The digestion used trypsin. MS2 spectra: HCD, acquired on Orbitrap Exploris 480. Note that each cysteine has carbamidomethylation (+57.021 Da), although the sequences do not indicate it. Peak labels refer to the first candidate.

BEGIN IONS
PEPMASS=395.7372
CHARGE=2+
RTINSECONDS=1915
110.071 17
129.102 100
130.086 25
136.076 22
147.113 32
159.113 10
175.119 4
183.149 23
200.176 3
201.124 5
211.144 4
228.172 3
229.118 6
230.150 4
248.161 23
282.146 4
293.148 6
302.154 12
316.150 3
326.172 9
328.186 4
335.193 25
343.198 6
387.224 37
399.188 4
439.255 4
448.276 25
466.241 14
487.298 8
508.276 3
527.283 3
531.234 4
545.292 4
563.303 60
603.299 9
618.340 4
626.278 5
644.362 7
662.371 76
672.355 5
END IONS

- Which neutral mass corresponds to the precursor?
  Neutral mass = 2 × (m/z − 1.00728) = 789.460 Da.

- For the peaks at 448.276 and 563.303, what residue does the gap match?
  The spacing of 115.027 matches aspartate (D), whose residue mass is 115.027.

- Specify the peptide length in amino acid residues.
  The peptide has 7 residues.

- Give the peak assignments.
  y1-H2O: 129.102
y1-NH3: 130.086
y1: 147.113
a2: 200.176
int(DL-CO): 201.124
b2-NH3: 211.144
b2: 228.172
int(DL): 229.118
b3-NH3: 326.172
int(VDL): 328.186
y3: 335.193
b3: 343.198
prec-NH3^2: 387.224
b4-NH3: 439.255
y4: 448.276
y5-H2O: 545.292
y5: 563.303
b6: 644.362
y6: 662.371

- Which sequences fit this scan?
  KVDLTSK [very likely]; alternatively KVDLSTK [long shot]
The peaks leave doubt about the order of one residue pair.

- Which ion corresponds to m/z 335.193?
  It is y3 at m/z 335.193: the last 3 residues (TSK), charge 1+.

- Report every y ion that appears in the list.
  y1, y3, y4, y5 and y6.

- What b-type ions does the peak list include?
  b2, b3 and b6.

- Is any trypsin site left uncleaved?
  Missed sites: 1, after K1.